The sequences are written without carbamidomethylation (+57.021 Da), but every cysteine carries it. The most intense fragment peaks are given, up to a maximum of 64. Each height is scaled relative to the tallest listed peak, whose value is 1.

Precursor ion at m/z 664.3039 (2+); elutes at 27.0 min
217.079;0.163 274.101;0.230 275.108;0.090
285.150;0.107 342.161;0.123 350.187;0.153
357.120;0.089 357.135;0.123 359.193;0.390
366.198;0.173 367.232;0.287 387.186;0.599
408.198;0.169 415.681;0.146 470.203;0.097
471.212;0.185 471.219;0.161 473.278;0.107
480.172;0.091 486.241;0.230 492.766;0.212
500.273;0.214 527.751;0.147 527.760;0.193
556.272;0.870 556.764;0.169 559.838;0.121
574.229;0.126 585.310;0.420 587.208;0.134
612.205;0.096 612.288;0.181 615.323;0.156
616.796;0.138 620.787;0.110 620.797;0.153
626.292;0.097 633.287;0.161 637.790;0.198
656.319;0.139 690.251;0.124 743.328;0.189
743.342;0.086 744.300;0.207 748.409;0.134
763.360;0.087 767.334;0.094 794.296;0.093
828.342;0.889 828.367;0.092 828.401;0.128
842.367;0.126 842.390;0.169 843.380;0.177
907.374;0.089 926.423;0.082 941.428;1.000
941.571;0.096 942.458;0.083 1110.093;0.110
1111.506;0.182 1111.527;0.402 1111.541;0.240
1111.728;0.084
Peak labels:
b2	217.079
b3	274.101
int LY[Phospho]	357.120
a4	359.193
b4	387.186
int LLY[Phospho]	470.203
y7(2+)	471.219
y4	486.241
b5	500.273
y8(2+)	527.760
y9(2+)	556.272
y5	585.310
y10-17(2+)	612.288
precursor-98(2+)	615.323
y10(2+)	620.787
y6	828.342
b7	842.367
y7	941.428
y9	1111.527
Possible peptides:
#1 SEGLLY[Phospho]VHSSR [0.99]
Elemental formula: C54H87N16O21P
Mass error: -2.8 ppm
Bond coverage: 7 of 10
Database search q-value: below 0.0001
Taxon: Homo sapiens
Precursor neutral mass: 1326.593 Da

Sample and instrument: The biological source of the sample is Homo sapiens. Conditions of this sample: strain: HEK293T; material: cell lysate; extract: TiO2 phosphopeptide enrichment. Digestion protease: trypsin.